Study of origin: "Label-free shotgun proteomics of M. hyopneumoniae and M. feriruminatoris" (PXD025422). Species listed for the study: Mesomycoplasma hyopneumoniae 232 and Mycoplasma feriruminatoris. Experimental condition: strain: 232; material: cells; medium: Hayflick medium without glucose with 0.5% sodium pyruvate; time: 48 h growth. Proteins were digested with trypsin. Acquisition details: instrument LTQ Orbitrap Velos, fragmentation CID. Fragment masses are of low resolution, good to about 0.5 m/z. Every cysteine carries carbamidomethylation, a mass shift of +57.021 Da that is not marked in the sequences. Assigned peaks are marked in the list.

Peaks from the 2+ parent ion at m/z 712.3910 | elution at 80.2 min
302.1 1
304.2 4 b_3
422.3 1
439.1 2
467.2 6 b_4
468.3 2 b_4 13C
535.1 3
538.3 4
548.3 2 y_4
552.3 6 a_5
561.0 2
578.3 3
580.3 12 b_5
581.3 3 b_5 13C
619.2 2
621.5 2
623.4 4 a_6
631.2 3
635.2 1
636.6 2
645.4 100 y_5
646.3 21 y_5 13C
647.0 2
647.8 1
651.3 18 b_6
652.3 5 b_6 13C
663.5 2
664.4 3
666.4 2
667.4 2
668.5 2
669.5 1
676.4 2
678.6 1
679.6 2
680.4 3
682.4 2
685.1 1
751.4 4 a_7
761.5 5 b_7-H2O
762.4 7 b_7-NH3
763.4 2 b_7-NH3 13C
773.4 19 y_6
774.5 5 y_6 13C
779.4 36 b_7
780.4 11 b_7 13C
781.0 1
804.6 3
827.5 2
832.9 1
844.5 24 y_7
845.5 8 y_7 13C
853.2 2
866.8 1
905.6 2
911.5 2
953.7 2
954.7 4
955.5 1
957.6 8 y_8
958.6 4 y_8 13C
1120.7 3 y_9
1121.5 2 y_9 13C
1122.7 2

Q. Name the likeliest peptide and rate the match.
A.
#1 GFVYIAQPPLYR	99%

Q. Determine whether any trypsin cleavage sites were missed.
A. None.

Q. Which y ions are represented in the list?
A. y4, y5, y6, y7, y8 and y9.

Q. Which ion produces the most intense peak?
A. m/z 645.4: y_5, the last 5 residues (PPLYR), charge 1+.